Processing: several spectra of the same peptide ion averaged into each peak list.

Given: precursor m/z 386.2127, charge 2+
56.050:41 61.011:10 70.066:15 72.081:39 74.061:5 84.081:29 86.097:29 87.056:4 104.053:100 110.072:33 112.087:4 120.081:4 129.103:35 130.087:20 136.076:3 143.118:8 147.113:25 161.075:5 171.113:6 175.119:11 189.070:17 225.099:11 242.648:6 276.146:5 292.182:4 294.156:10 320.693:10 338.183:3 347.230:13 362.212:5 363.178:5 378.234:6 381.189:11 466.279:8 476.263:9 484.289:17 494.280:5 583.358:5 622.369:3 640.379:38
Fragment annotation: {"147.113": "y1", "347.230": "y3", "484.289": "y4", "242.648": "y4²⁺", "583.358": "y5", "292.182": "y5²⁺", "640.379": "y6", "320.693": "y6²⁺", "189.070": "b2", "129.103": "y1-H2O", "130.087": "y1-NH3", "466.279": "y4-H2O", "622.369": "y6-H2O", "161.075": "a2", "225.099": "internal HS", "294.156": "internal GVH", "338.183": "internal HSL", "381.189": "internal GVHS", "72.081": "immonium V", "84.081": "immonium K-NH3", "86.097": "immonium L/I", "104.053": "immonium M", "110.072": "immonium H"}
ID: MGVHSLK, probability 0.99
PTMs: none
Elemental formula: C33H58N10O9S
Intensity explained: 77%
Source protein: tRNA hydroxylation protein P (trhP, P76403)
Residues: 281-287
Protein's organism: Escherichia coli

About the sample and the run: Biological source: Escherichia coli. These are HCD spectra.